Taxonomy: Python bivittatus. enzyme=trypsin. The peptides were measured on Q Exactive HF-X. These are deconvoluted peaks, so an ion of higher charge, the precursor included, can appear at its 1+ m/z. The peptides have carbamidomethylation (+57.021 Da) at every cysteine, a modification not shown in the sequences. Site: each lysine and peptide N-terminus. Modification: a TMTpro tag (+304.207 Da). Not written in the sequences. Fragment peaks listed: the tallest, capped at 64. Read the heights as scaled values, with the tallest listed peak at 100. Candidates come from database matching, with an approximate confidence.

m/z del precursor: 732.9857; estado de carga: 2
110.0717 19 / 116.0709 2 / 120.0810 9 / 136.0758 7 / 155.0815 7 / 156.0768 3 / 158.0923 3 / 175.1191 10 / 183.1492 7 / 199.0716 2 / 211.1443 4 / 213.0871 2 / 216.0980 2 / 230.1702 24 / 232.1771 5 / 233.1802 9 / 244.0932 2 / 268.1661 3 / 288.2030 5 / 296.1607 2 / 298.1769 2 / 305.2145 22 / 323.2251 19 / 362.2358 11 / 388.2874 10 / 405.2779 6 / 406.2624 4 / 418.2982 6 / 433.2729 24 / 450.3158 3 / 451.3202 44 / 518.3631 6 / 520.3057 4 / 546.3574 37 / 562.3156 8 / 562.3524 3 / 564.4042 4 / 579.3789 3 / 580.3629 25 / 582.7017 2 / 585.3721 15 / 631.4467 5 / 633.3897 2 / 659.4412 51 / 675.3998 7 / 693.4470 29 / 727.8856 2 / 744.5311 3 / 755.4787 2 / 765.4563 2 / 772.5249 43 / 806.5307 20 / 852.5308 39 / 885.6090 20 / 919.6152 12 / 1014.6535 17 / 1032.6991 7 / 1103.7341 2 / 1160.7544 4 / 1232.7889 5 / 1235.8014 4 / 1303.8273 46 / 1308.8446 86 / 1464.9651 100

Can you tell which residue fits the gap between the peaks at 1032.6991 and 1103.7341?
The two peaks differ by 71.0350; this matches alanine (A), residue mass 71.0371.

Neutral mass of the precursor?
1463.957 Da, i.e. (m/z − 1.00728) × 2.

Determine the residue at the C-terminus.
It is lysine (K).

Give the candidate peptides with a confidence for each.
GALLLLEK
ID confidence: 0.99

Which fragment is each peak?
ion	m/z
precursor	1464.9651
b4	659.4412
y1	451.3202
b5	772.5249
b3	546.3574
y3	693.4470
y2	580.3629
b2	433.2729
cleaved tag	305.2145
y4	806.5307
b6	885.6090
b7	1014.6535
y5	919.6152
b1	362.2358
y6	1032.6991
a3	518.3631
a2	405.2779
a4	631.4467
y2-H2O	562.3524
a5	744.5311
y7	1103.7341